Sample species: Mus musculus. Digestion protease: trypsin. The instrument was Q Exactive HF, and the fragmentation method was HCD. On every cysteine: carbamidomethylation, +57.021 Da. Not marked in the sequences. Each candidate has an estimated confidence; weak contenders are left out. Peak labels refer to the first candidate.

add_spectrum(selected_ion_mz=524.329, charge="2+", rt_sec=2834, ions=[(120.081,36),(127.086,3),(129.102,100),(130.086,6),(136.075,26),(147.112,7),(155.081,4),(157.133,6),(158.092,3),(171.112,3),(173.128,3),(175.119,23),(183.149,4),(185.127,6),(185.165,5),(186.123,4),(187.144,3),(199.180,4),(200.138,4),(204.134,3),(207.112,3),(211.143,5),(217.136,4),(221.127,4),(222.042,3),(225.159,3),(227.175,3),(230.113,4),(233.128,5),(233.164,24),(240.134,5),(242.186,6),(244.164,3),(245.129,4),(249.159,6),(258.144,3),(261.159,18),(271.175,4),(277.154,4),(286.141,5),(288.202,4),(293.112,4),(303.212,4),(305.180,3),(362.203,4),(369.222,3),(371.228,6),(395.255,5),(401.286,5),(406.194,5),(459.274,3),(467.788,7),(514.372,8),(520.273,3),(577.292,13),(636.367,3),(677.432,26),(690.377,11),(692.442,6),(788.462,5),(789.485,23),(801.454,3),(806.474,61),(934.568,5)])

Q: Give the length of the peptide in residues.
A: Number of residues: 8.

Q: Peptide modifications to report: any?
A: No.

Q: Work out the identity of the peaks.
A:
immonium Y: 136.075
y1-NH3: 158.092
y1: 175.119
b2-NH3: 225.159
b2: 242.186
y2-NH3: 271.175
y2: 288.202
b3: 371.228
y3: 401.286
internal EYL: 406.194
y7-NH3++: 459.274
y7++: 467.788
y4: 514.372
y5: 677.432
y6-H2O: 788.462
y6: 806.474
y7: 934.568

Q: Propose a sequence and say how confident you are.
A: {"LKEYLLIR": "99%"}
Probable second peptide in the scan: FLVIGSAGTGK/2 at m/z 525.30, with y1 147.112, y2 204.134, b2 261.159, y3 305.180, y4 362.203, y6 520.273, y7 577.292, y8 690.377